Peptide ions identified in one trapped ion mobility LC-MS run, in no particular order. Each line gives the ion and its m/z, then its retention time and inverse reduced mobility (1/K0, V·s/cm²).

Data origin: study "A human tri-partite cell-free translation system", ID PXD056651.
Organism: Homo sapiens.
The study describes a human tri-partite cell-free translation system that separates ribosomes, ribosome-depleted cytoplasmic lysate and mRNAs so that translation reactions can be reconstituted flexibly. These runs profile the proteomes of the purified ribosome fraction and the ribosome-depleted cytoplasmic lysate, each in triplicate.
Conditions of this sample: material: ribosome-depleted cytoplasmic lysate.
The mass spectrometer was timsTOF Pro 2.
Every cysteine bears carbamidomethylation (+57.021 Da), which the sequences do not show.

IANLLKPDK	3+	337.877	33.5	0.725
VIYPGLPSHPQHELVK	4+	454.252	51.0	0.778
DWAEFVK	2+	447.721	68.1	0.811
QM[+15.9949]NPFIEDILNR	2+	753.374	87.8	1.020
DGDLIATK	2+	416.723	28.5	0.742
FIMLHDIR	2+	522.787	57.0	0.879
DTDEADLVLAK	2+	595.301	55.7	0.898
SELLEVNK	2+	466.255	37.6	0.798
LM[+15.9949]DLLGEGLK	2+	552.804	66.8	0.879
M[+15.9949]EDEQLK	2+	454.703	10.9	0.798
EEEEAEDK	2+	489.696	8.2	0.777
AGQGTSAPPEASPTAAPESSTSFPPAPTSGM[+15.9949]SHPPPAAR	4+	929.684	56.1	1.098
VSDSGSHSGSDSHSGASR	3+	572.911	7.3	0.818
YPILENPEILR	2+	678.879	78.9	0.960
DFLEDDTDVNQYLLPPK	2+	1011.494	95.8	1.139
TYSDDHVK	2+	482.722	9.1	0.810
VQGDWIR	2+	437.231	37.3	0.784
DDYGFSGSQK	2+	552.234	26.6	0.859
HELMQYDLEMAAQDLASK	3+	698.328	84.5	0.960
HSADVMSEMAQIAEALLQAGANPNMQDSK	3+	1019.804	105.5	1.020
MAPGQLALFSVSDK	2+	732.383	83.0	1.013
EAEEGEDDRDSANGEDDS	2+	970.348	10.3	1.061
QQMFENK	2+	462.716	18.2	0.786
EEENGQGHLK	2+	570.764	8.8	0.866